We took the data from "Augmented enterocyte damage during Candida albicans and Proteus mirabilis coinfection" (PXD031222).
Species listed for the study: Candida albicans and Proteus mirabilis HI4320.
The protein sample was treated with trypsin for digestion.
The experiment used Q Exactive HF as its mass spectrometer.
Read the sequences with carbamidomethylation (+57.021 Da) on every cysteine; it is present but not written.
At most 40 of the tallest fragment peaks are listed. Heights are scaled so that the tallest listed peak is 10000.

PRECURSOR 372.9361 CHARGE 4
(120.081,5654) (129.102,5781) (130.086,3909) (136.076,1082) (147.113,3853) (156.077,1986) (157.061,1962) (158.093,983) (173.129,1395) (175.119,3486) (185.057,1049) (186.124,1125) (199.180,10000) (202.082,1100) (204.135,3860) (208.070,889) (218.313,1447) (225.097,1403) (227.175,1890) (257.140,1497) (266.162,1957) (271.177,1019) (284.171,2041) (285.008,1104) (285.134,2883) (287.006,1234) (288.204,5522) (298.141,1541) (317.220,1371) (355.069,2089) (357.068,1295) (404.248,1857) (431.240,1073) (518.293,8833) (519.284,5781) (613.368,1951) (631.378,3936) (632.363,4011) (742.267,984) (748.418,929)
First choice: ISNDSSHFAVFHK (0.90)
Mods: none
Elemental formula: C67H97N19O20
Monoisotopic mass: 1487.7157 Da
Mass error: -0.3 ppm
Share of listed intensity explained: 28%
Bond coverage: 4 of 12
Protein's organism: Proteus mirabilis
Observed mass: 1487.715 Da
Order not fixed by the main ion series: I1-H7, F8-V10
Peak assignments:
(120.081,5654)(imm F) (129.102,5781)(y1-H2O) (130.086,3909)(y1-NH3) (136.076,1082)(unknown) (147.113,3853)(y1) (156.077,1986)(unknown) (157.061,1962)(unknown) (158.093,983)(unknown) (173.129,1395)(a2) (175.119,3486)(unknown) (185.057,1049)(unknown) (186.124,1125)(unknown) (199.180,10000)(unknown) (202.082,1100)(unknown) (204.135,3860)(unknown) (208.070,889)(unknown) (218.313,1447)(unknown) (225.097,1403)(unknown) (227.175,1890)(unknown) (257.140,1497)(y4-NH3++) (266.162,1957)(y2-H2O) (271.177,1019)(unknown) (284.171,2041)(y2) (285.008,1104)(unknown) (285.134,2883)(unknown) (287.006,1234)(unknown) (288.204,5522)(unknown) (298.141,1541)(b3-NH3) (317.220,1371)(unknown) (355.069,2089)(unknown) (357.068,1295)(unknown) (404.248,1857)(unknown) (431.240,1073)(y3) (518.293,8833)(unknown) (519.284,5781)(unknown) (613.368,1951)(unknown) (631.378,3936)(unknown) (632.363,4011)(unknown) (742.267,984)(unknown) (748.418,929)(y6)